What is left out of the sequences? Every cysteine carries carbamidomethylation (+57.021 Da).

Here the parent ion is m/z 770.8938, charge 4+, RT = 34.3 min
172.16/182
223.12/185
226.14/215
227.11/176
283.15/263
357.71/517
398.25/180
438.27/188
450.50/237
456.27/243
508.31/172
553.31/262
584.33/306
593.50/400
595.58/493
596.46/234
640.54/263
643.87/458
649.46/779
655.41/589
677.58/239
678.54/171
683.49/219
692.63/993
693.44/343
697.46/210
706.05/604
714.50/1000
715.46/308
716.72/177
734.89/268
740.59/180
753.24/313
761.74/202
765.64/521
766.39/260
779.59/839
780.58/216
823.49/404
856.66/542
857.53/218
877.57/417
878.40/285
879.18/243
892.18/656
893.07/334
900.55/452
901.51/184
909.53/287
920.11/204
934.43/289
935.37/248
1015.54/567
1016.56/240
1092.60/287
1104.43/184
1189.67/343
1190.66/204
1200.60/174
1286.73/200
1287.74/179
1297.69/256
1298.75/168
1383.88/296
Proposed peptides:
1. EEGKGPVAGTGASTPEGTAPPPPTAPAPPKGEK - 90%
Mass error: -0.0 ppm | Intensity explained: 25% | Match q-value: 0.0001 | Organism: Mus musculus | Residues the ladder does not order: E1-V7, A8-T14, P15-E16, G17-A19, P23-A25, P26-A27, P28-K33
Annotated peaks:
- 595.58: y12^2+
- 643.87: y13^2+
- 655.41: y6
- 692.63: y14^2+
- 697.46: b7
- 734.89: b16^2+
- 823.49: y8
- 909.53: b10-17
- 920.11: y19^2+
- 1092.60: y11
- 1189.67: y12
- 1190.66: y12 M+1
- 1286.73: y13
- 1287.74: y13 M+1
- 1383.88: y14

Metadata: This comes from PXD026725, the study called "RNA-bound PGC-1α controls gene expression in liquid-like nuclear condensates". Biological source: Mus musculus. Digested with trypsin. Fragments were measured at unit resolution, so match them within 0.5 m/z.